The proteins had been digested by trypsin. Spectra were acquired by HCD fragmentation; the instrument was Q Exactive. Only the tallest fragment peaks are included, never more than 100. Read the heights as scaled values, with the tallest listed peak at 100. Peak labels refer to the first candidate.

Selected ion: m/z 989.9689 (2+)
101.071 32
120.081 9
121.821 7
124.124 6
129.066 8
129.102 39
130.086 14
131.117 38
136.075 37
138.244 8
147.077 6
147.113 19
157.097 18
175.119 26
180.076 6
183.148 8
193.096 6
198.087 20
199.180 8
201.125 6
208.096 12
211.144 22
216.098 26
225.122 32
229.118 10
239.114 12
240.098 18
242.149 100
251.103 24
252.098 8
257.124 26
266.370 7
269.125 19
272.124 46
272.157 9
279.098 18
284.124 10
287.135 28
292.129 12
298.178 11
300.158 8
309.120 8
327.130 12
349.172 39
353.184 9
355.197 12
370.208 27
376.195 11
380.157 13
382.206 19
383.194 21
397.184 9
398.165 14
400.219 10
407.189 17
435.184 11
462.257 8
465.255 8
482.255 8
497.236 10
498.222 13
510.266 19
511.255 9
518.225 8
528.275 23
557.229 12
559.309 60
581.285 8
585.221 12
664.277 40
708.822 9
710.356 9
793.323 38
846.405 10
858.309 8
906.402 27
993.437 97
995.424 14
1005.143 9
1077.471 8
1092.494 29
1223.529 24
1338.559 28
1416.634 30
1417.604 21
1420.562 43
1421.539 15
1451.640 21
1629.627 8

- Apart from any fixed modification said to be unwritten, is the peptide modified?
  Yes. Reportable: carbamidomethylation on C13.

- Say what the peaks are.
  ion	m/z
y1	175.12
y3	376.20
y5	664.28
y6	793.32
y7	906.40
y8	993.44
y9	1092.49
y10	1223.53
y11	1338.56
y12	1451.64
b2	242.15
b3	370.21
b5	528.28
b2-NH3	225.12
b3-NH3	353.18
b5-H2O	510.27
b5-NH3	511.26
int(QSA-H2O)	269.13
int(SAI)	272.16
int(QSA)	287.14
int(QSAI)	400.22
imm(Q)	101.07

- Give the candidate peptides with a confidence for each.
  LQQSAIDMVSLEC(+57.02)QNSR (prob. 0.99)

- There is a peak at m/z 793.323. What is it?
  m/z 793.323 represents y6, namely the last 6 residues (ECQNSR), charge 1+.

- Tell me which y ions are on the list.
  y1, y3, y5, y6, y7, y8, y9, y10, y11 and y12.

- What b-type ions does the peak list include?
  b2, b3 and b5.

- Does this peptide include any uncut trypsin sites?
  None.